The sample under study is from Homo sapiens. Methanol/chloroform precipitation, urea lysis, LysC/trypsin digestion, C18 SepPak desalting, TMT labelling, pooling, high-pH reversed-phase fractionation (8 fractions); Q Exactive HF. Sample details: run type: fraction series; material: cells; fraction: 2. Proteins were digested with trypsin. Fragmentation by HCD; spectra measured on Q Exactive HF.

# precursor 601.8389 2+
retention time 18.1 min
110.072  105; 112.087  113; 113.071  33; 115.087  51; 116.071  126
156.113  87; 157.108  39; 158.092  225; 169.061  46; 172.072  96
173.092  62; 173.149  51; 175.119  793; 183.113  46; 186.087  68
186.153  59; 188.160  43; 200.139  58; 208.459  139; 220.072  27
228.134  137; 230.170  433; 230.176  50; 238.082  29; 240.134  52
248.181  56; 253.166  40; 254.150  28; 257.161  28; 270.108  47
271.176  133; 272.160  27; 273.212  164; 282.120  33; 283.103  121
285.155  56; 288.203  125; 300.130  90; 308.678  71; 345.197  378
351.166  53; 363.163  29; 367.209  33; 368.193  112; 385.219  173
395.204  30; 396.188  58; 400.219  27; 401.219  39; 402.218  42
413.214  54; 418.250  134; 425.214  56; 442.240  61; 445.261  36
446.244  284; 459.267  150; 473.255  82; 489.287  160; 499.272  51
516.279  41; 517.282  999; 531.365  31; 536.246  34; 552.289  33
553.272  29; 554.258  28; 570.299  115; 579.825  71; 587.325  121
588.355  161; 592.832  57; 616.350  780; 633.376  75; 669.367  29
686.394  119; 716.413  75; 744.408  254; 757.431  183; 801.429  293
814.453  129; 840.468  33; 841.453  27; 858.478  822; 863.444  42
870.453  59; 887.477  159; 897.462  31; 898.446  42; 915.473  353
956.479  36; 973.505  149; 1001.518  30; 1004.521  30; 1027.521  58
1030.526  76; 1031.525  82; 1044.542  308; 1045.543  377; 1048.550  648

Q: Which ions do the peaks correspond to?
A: 175.119 y1; 288.203 y2; 459.267 y4; 587.325 y5; 686.394 y6; 757.431 y7; 858.478 y8; 345.197 b1; 446.244 b2; 517.282 b3; 616.350 b4; 744.408 b5; 801.429 b6; 915.473 b7; 157.108 y1-H2O; 158.092 y1-NH3; 271.176 y2-NH3; 385.219 y3-NH3; 442.240 y4-NH3; 570.299 y5-NH3; 669.367 y6-NH3; 840.468 y8-H2O; 841.453 y8-NH3; 499.272 b3-H2O; 897.462 b7-H2O; 898.446 b7-NH3; 418.250 a2; 489.287 a3; 588.355 a4; 716.413 a5; 887.477 a7; 592.832 p-H2O++; 172.072 int(GN); 173.092 int(TA); 186.087 int(QG); 200.139 int(VQ-CO); 228.134 int(VQ); 254.150 int(TAV-H2O); 272.160 int(TAV); 285.155 int(VQG); 300.130 int(QGN); 400.219 int(TAVQ); 413.214 int(QGNI); 112.087 immonium R-NH3; 230.170 tag ion

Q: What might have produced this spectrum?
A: (+229.16)-DTAVQGNIR (confidence 99%)

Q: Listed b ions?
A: b1, b2, b3, b4, b5, b6 and b7.